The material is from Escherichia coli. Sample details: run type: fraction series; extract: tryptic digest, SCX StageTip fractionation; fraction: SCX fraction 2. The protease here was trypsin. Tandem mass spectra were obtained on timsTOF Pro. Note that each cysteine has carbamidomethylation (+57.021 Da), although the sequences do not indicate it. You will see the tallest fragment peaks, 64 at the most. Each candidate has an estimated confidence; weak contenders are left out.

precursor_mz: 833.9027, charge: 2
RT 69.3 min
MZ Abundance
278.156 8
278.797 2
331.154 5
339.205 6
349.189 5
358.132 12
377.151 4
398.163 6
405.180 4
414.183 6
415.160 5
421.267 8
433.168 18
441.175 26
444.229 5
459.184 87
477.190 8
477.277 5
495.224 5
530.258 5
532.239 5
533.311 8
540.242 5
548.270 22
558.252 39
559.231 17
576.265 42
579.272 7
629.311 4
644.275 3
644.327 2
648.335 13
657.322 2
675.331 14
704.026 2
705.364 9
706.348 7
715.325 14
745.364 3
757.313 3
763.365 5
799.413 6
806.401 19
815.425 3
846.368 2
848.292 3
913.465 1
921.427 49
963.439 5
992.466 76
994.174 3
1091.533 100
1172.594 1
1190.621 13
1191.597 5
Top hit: (pyro)-QYTTVVADTGDIAAMK (firm, 99%)
Chemical formula: C72H115N17O26S
Theoretical neutral mass: 1665.7920 Da
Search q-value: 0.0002
Source protein: Transaldolase B (talB, P0A871)
Species: Escherichia coli
Assignments: 278.16 [y(2)], 349.19 [y(3)], 358.13 [b(3)-H2O], 459.18 [b(4)-H2O], 477.19 [b(4)], 533.31 [y(5)], 548.27 [a(5)], 558.25 [b(5)-H2O], 559.23 [b(5)-NH3], 576.27 [b(5)], 648.34 [y(6)], 657.32 [b(6)-H2O], 675.33 [b(6)], 705.36 [y(7)], 806.40 [y(8)], 921.43 [y(9)], 992.47 [y(10)], 1091.53 [y(11)], 1172.59 [y(12)-H2O], 1190.62 [y(12)]